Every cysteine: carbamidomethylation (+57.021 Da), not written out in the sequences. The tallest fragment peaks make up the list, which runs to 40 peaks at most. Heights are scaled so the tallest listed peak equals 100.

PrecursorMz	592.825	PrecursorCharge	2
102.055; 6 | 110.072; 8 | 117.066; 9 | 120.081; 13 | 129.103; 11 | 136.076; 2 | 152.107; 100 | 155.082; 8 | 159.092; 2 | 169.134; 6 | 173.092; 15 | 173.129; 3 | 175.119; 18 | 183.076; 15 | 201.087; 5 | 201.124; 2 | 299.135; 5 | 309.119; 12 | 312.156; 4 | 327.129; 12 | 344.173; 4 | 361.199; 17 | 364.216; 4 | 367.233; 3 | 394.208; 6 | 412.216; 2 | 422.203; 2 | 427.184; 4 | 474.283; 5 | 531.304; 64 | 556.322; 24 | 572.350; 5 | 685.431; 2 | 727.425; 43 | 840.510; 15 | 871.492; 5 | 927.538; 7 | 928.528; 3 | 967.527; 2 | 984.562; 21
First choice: EAGSLK(cr)GLWR
Certainty: firm, 99%
Modifications: crotonylation on K6 | Calculated mass: 1183.6350 Da | Share of listed intensity explained: 53% | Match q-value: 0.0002 | Residues whose order the peaks leave open: E1-A2
Peak identities: a1 = 102.06 | Imm-W = 159.09 | a2 = 173.09 | int. SL-CO = 173.13 | y1 = 175.12 | b2-H2O = 183.08 | b2 = 201.09 | int. SL = 201.12 | b4-H2O = 327.13 | y2-NH3 = 344.17 | y2 = 361.20 | y5²⁺ = 364.22 | int. LK(cr)G = 367.23 | y3 = 474.28 | y4 = 531.30 | y5 = 727.43 | y6 = 840.51 | y7 = 927.54 | y8 = 984.56

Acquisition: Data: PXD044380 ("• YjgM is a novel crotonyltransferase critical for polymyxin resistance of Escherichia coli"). The sample was sourced from Escherichia coli. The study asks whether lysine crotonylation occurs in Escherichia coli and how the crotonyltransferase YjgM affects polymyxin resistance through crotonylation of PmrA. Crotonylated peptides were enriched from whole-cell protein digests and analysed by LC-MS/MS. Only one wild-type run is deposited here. Conditions of this sample: material: whole-cell protein; genotype: wild type; extract: crotonyl-lysine peptide enrichment. Enzyme used for proteolysis: trypsin. Acquired on Q Exactive with HCD.